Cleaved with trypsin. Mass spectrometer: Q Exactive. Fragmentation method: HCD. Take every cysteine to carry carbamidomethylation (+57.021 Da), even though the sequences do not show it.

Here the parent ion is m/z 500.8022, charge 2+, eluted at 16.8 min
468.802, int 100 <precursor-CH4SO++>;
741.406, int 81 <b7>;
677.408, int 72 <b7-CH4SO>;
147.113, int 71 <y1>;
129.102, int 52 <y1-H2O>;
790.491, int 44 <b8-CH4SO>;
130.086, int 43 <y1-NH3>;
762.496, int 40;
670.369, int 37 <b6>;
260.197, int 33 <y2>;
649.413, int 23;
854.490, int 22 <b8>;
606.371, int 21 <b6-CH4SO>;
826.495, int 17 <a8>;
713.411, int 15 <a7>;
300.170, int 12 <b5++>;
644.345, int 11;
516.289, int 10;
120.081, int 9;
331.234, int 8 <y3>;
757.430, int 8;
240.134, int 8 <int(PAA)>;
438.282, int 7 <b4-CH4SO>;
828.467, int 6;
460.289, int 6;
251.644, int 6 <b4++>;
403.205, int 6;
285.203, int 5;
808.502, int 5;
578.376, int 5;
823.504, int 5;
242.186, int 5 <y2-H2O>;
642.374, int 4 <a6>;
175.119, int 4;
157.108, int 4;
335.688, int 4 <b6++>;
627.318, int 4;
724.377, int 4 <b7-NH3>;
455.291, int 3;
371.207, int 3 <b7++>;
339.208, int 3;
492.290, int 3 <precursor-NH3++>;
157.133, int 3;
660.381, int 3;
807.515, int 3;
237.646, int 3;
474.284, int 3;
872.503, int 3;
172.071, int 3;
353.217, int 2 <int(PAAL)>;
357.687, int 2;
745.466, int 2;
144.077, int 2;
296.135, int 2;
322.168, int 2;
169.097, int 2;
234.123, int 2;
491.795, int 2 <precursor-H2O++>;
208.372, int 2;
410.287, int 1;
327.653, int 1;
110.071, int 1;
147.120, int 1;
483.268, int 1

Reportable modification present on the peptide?
Yes, as follows: oxidation on M2.

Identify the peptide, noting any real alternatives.
#1 RM[Oxidation]VVPAALK, confident

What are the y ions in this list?
y1, y2 and y3.

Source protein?
Large ribosomal subunit protein uL13 (RPL13A, P40429), residues 117 to 125; number of other genes with the same peptide: 1.